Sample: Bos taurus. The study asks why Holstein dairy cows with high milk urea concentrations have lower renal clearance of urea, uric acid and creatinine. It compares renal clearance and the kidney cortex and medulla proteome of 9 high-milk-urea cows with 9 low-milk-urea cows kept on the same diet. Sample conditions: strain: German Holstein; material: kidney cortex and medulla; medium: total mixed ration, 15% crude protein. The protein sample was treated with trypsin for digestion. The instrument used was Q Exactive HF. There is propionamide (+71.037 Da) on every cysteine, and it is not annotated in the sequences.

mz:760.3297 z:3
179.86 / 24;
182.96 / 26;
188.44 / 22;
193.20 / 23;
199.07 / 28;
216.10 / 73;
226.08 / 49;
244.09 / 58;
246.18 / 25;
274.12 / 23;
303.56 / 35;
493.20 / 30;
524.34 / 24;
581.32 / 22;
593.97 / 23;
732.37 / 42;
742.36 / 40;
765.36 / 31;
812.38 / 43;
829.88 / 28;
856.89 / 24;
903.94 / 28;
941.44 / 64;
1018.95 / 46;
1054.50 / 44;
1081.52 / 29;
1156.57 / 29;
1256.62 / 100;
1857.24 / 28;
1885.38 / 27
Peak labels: a2+ 216.10; b2-H2O+ 226.08; b2+ 244.09; y2+ 246.18; internal CV 274.12; y13++ 765.36; y7+ 812.38; y14++ 829.88; y8+ 941.44; y9+ 1054.50; y11+ 1256.62
Top candidate: NEDDFECVTTLEGHENEVK - 0.90
Modifications: only the fixed ones; Chemical formula: C94H143N25O39S; Theoretical neutral mass: 2277.9696 Da; Mass error: -1.0 ppm; Bonds covered: 8 of 18; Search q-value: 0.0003; Protein's organism: Bos taurus; Precursor neutral mass: 2277.967 Da; Residues the ladder does not order: N1-E2, D3-F5, C7-V8, G13-E17, V18-K19